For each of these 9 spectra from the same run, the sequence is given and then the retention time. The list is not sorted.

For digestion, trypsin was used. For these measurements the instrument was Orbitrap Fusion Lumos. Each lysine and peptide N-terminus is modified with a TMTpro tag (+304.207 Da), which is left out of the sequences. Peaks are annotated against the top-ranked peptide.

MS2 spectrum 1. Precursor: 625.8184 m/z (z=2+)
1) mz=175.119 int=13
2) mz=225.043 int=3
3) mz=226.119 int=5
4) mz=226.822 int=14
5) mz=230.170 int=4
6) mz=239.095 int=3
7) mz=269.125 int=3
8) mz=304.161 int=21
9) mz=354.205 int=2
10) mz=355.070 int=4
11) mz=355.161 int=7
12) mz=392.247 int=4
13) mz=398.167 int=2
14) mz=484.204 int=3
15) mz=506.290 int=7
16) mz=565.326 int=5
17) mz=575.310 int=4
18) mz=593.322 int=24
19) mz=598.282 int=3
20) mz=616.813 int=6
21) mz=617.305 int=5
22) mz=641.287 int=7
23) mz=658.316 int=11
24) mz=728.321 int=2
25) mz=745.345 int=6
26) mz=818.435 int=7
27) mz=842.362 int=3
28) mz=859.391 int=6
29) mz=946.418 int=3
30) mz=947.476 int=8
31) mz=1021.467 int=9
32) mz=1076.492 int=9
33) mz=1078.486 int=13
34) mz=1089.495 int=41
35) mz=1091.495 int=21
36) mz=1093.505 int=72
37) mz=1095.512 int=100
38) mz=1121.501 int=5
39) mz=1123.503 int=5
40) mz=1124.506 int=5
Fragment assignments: y1 +R 175.12; y2 +E 304.16; y5 +PQE 658.32; y6 +S 745.35; y7 +N 859.39; b1 +S 392.25; b2 +N 506.29; b3 +S 593.32; b5 +PQ 818.44; b6 +E 947.48; y5-NH3 641.29; y6-NH3 728.32; y7-NH3 842.36; b3-H2O 575.31; a3 565.33; parent-H2O++ 616.81; parent-NH3++ 617.31; internal-PQE 355.16; internal-PQEE 484.20
Match: SNSPQEER
Match confidence: near certain, 99%
Recorded at 19.6 min

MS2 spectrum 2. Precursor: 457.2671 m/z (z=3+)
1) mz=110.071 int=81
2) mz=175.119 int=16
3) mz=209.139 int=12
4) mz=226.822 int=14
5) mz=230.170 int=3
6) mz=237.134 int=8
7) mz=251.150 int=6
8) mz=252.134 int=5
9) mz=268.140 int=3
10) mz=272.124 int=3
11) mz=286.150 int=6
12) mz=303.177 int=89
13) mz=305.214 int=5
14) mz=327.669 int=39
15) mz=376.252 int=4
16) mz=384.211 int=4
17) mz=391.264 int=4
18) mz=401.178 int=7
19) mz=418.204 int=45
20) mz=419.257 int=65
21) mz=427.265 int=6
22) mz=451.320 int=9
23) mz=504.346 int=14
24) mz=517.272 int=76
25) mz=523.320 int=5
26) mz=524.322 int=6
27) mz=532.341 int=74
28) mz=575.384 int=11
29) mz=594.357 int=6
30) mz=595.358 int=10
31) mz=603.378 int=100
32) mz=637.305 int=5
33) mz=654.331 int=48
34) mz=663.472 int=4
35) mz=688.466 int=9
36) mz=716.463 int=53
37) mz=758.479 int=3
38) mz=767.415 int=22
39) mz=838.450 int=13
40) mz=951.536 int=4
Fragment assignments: y1 +R 175.12; y3 +GA 303.18; y4 +D 418.20; y5 +V 517.27; y6 +H 654.33; y6++ 327.67; y7 +L 767.42; y7++ 384.21; y8 +A 838.45; y9 +L 951.54; b1 +N 419.26; b2 +L 532.34; b3 +A 603.38; b4 +L 716.46; b5++ +H 427.27; y3-NH3 286.15; y4-NH3 401.18; y6-NH3 637.31; a1 391.26; a2 504.35; a3 575.38; a4 688.47; internal-HV-CO 209.14; internal-HV 237.13; internal-LH 251.15; internal-VDG 272.12; immonium H 110.07; tag ion 305.21
Match: NLALHVDGAR
Match confidence: near certain, 99%
Recorded at 48.3 min

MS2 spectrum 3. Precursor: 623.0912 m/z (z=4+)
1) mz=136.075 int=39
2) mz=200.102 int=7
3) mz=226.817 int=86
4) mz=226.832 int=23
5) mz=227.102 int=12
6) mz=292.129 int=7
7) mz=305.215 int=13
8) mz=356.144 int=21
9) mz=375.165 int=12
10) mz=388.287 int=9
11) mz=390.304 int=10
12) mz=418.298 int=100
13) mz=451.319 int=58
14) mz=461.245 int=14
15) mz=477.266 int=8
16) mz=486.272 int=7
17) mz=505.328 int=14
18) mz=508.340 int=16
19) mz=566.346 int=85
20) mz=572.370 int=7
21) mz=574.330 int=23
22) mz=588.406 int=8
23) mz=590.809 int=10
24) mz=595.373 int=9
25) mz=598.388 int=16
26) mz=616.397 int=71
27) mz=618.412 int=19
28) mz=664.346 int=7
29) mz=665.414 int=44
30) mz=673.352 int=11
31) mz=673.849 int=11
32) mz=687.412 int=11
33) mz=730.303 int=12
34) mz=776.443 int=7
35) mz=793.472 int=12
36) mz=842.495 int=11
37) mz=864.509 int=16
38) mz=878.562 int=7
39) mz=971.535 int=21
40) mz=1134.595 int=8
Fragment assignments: y1 +K 451.32; y2 +D 566.35; y3 +V 665.41; y4 +Q 793.47; y5 +A 864.51; b1 +L 418.30; b3 +PT 616.40; b5 +PE 842.50; b6 +E 971.54; b7 +Y 1134.60; y4-NH3 776.44; b3-H2O 598.39; a1 390.30; a3 588.41; internal-AQ 200.10; internal-PE 227.10; internal-YQ 292.13; internal-PEE 356.14; immonium Y 136.08; tag ion 305.22
Match: LPTPEEYQTYVAQVDK
Match confidence: near certain, 99%
Recorded at 78.7 min

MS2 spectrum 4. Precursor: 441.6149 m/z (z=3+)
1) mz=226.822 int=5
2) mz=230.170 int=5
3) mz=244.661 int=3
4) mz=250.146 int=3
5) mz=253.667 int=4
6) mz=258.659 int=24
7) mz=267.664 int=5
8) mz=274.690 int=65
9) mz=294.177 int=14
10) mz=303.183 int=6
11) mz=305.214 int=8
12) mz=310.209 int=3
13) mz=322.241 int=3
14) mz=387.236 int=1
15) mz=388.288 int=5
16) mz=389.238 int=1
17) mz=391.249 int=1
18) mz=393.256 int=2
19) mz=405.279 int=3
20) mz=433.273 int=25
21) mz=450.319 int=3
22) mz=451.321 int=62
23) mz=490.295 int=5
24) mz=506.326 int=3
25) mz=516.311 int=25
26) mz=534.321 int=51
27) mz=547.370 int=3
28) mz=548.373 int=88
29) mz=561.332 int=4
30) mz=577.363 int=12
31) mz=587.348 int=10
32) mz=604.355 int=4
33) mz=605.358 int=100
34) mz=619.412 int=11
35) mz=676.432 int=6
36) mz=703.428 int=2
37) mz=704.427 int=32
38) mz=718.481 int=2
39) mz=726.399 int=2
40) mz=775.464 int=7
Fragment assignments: y1 +K 451.32; y2 +P 548.37; y2++ 274.69; y3 +A 619.41; y3++ 310.21; y4 +V 718.48; b1 +Q 433.27; b2 +T 534.32; b3 +A 605.36; b4 +V 704.43; b5 +A 775.46; b2-H2O 516.31; b3-H2O 587.35; a1 405.28; a2 506.33; a3 577.36; a4 676.43; tag ion 305.21
Match: QTAVAPK
Match confidence: near certain, 99%
Recorded at 40.4 min

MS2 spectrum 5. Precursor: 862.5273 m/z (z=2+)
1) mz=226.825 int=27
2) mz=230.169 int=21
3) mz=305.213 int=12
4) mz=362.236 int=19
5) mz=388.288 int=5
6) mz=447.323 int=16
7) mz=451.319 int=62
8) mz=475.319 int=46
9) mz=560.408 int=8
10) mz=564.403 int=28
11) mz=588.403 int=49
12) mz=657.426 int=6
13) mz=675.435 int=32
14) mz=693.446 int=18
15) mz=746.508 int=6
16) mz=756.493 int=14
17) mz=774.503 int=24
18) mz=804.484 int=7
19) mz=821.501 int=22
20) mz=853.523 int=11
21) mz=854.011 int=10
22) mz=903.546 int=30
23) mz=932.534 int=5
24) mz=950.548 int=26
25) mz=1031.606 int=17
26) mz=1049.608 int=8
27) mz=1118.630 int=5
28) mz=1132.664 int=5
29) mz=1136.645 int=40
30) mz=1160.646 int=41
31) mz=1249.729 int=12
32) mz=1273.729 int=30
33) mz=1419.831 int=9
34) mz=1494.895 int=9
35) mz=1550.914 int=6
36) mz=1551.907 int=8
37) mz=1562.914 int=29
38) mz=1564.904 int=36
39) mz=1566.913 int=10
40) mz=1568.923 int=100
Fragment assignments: y1 +K 451.32; y2 +I 564.40; y3 +E 693.45; y4 +Q 821.50; y5 +E 950.55; y6 +V 1049.61; y7 +S 1136.65; y8 +I 1249.73; b1 +G 362.24; b2 +L 475.32; b3 +I 588.40; b4 +S 675.44; b5 +V 774.50; b6 +E 903.55; b7 +Q 1031.61; b8 +E 1160.65; b9 +I 1273.73; y4-NH3 804.48; y5-H2O 932.53; y7-H2O 1118.63; b4-H2O 657.43; b5-H2O 756.49; a2 447.32; a3 560.41; a5 746.51; parent-H2O++ 853.52; parent-NH3++ 854.01; tag ion 305.21
Match: GLISVEQEIK
Match confidence: near certain, 99%
Recorded at 74.2 min

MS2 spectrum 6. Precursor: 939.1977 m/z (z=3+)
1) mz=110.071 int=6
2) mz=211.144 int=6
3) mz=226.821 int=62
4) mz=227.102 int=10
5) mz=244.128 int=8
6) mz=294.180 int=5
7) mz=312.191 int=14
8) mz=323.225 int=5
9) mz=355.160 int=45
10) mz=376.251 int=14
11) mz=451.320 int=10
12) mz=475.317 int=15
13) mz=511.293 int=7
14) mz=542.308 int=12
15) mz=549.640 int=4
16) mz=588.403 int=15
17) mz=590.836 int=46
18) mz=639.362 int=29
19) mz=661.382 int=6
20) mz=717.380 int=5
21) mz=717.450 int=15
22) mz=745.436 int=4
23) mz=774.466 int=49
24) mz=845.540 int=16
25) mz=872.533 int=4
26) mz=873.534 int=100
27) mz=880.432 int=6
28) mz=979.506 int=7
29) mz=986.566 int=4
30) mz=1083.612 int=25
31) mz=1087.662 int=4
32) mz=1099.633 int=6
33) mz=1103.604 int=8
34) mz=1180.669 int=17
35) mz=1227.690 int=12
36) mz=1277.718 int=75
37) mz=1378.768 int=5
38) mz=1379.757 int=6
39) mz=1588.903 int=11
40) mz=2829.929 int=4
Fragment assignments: y6 717.38; y9 +GIV 986.57; y10 +P 1083.61; y10++ 542.31; y11 +P 1180.67; y11++ 590.84; y12 +P 1277.72; y12++ 639.36; y13 +T 1378.77; y15 +PL 1588.90; b1 +A 376.25; b2 +V 475.32; b3 +L 588.40; b4 +E 717.45; b5 +G 774.47; b6 +V 873.53; b8 +PE 1099.63; b9 +Q 1227.69; a6 845.54; internal-PL 211.14; internal-PE 227.10; internal-PLT-H2O 294.18; internal-PLT 312.19; internal-PEQ 355.16
Match: AVLEGVPEQPLTPPPGIVTVNIDR
Match confidence: near certain, 99%
Recorded at 84.8 min

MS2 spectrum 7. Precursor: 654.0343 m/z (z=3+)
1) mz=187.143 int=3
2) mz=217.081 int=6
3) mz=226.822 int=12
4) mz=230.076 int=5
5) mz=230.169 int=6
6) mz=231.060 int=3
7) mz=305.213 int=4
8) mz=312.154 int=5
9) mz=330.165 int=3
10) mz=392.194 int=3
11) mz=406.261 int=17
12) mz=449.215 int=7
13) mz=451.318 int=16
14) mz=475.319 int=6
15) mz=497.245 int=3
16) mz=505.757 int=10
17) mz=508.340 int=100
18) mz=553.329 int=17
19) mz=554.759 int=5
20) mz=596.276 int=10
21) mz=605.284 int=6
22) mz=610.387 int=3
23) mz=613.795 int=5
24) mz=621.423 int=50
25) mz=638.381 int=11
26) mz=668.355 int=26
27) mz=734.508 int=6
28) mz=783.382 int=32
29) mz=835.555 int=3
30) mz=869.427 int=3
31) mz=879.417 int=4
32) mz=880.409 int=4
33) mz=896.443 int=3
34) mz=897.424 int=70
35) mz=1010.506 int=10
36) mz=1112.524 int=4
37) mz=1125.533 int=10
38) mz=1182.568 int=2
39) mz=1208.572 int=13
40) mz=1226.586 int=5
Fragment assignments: y1 +K 451.32; y2 +G 508.34; y3 +L 621.42; y4 +L 734.51; y5 +T 835.56; b1 +T 406.26; b2 +F 553.33; b3 +D 668.36; b4 +D 783.38; b5 +N 897.42; b6 +L 1010.51; b7 +D 1125.53; b8 +T 1226.59; b5-H2O 879.42; b8-H2O 1208.57; a5 869.43; internal-DT 217.08; internal-DN 230.08; internal-DD 231.06; internal-LDT-H2O 312.15; internal-LDT 330.17; tag ion 305.21
Match: TFDDNLDTLLGK
Match confidence: near certain, 99%
Recorded at 85.2 min

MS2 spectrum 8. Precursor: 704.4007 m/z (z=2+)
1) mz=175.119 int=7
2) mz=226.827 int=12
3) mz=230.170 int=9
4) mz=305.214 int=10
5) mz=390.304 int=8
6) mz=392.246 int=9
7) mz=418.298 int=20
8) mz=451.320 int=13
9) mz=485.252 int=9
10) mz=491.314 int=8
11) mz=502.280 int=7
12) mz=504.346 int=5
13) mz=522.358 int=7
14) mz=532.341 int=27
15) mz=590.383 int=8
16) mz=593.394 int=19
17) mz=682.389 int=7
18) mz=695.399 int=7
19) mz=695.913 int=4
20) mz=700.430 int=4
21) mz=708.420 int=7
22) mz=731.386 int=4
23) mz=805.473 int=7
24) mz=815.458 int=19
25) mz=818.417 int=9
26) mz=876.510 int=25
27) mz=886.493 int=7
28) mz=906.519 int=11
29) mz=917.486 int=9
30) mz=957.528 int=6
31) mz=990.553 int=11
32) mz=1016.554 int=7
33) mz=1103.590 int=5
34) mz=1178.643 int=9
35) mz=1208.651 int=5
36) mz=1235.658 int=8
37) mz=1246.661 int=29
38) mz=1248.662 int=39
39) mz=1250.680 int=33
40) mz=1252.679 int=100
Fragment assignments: y1 +R 175.12; y4 +PVM 502.28; y7 +GAT 731.39; y8 +S 818.42; y9 +V 917.49; y10 +V 1016.55; b1 +S 392.25; b2 +V 491.31; b3 +V 590.38; b6 +SGA 805.47; b7 +T 906.52; y4-NH3 485.25; parent-H2O++ 695.40; tag ion 305.21
Match: SVVSGATPVMR
Match confidence: near certain, 99%
Likely co-fragmented peptide: LNPADAAK, 2+, precursor 704.43. Ions: y1 451.32; y2 522.36; b2 532.34; y3 593.39; b4 700.43; y4 708.42; b5 815.46; y6 876.51; b6 886.49; b7 957.53; y7 990.55
Recorded at 51.5 min

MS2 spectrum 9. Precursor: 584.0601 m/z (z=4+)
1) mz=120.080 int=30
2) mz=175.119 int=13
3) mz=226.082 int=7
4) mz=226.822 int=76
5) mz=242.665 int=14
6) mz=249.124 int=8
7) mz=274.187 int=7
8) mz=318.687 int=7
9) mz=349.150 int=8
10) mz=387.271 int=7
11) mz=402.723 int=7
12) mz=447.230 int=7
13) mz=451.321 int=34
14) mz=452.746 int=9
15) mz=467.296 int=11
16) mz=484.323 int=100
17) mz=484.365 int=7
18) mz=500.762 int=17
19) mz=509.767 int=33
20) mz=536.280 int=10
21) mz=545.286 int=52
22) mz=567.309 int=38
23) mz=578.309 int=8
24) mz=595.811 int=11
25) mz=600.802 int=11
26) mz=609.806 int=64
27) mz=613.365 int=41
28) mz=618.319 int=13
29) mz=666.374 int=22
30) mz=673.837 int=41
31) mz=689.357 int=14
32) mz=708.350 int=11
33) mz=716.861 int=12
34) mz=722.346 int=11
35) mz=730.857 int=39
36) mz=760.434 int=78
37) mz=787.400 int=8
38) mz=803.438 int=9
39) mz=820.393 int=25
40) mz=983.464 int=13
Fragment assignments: y1 +R 175.12; y2 +V 274.19; y3 +I 387.27; y4 +P 484.32; y4++ 242.67; y5 +E 613.37; y6 +F 760.43; b2 +FD 567.31; b3 +V 666.37; b4 +H 803.44; b5++ +T 452.75; b6++ +N 509.77; b7++ +A 545.29; b8++ +E 609.81; b9++ +Q 673.84; b10++ +N 730.86; b11++ +L 787.40; y4-NH3 467.30; b6-H2O++ 500.76; b7-H2O++ 536.28; b8-H2O++ 600.80; b10-NH3++ 722.35; immonium F 120.08
Match: FDVHTNAEQNLFEPIVR
Match confidence: near certain, 99%
Recorded at 78.0 min